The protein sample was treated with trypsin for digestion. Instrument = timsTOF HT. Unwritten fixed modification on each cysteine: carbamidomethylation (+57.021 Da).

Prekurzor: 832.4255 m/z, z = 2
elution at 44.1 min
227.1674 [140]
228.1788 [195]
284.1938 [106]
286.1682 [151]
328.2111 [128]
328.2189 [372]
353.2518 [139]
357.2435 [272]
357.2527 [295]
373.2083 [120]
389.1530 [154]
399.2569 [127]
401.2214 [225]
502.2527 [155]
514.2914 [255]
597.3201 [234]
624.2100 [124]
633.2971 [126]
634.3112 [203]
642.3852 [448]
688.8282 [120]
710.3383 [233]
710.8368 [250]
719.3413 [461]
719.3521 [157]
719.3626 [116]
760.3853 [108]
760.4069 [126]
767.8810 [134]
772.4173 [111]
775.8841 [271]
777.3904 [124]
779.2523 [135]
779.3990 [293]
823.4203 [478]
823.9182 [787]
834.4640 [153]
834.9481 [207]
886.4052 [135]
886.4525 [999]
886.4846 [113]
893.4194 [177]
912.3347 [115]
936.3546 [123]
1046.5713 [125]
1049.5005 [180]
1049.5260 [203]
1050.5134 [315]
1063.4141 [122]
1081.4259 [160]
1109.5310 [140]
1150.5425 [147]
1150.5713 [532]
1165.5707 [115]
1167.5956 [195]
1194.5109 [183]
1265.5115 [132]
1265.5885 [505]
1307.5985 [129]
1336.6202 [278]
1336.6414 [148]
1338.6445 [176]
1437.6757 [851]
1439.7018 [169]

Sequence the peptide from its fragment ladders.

Charge 2+ and m/z 832.4255 put the neutral mass of the precursor at 1662.836 Da.

For the y series, read from the C-terminus and start from water plus a proton (19.018):
y(n) 357.2527: +338.2349 = a gap, left open
y(n) 642.3852: +285.1325 = possibly E + R, or V + W
y(n) 886.4525: +244.0673 = possibly D + E
y(n) 1049.5260: +163.0735 = Y
y(n) 1150.5713: +101.0453 = T
y(n) 1265.5885: +115.0172 = D
y(n) 1336.6202: +71.0317 = A
y(n) 1437.6757: +101.0555 = T
From the last y ion to the intact peptide (MH+): 226.17 = a gap consistent with L/I + L/I

Here is the b series, read from the N-terminus and starting from a proton (1.007):
b(n) 328.2189: +327.2116 = a gap, left open
b(n) 399.2569: +71.0380 = A
b(n) 514.2914: +115.0345 = D
b(n) 893.4194: +379.1280 = a gap, left open
b(n) 1194.5109: +301.0915 = possibly D + W
b(n) 1307.5985: +113.0876 = L/I
Final b -> MH+ less water: 338.23 = a gap, left open

From b 893.4194, y 886.4525 and the neutral mass: 115.02 = D
From b 893.4194, y 642.3852 and the neutral mass: 129.05 = E
From b 1194.5109, y 642.3852 and the neutral mass: 172.05 = possibly D + G

Sequence with mass gaps: <gap 226.17>TADTYDE<gap 172.05>L<gap 338.2349>. Leu and Ile weigh the same, so both are written L.

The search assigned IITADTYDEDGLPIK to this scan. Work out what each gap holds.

- II: calculated 226.168, observed 226.17
- DG: calculated 172.048, observed 172.05
- PIK: calculated 338.232, observed 338.2349
Calculated mass 1662.835 Da; observed 1662.836 Da.

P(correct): 0.99
Peak assignments: b3 (328.2189) | y3 (357.2527) | b4 (399.2569) | b5 (514.2914) | b6-H2O (597.3201) | y11 2+ (633.2971) | y6 (642.3852) | y13-H2O 2+ (710.3383) | y13-NH3 2+ (710.8368) | y13 2+ (719.3413) | b7-H2O (760.3853) | y14 2+ (775.8841) | p-H2O 2+ (823.4203) | p-NH3 2+ (823.9182) | y8 (886.4525) | b8 (893.4194) | y9 (1049.5260) | y10 (1150.5713) | b11 (1194.5109) | y11 (1265.5885) | b12 (1307.5985) | y12 (1336.6202) | y13 (1437.6757)